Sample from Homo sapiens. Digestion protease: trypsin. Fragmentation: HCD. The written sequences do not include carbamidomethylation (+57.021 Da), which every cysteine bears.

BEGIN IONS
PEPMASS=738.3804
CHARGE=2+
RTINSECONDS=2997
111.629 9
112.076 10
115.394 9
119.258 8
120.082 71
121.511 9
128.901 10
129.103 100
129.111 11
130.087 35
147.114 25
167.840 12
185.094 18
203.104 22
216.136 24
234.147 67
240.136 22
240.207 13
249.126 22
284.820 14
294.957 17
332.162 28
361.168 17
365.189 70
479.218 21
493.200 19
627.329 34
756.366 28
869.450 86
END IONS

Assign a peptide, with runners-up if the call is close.
TTFEKLEYVMSK 98%

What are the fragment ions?
120.082 F immonium; 129.103 y1-H2O; 130.087 y1-NH3; 147.114 y1; 185.094 b2-H2O; 203.104 b2; 216.136 y2-H2O; 234.147 y2; 249.126 int. TF; 332.162 b3-H2O; 365.189 y3; 479.218 b4; 627.329 y5; 756.366 y6; 869.450 y7

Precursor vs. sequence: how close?
The calculated value is m/z 738.3762, and the resulting error is +5.7 ppm.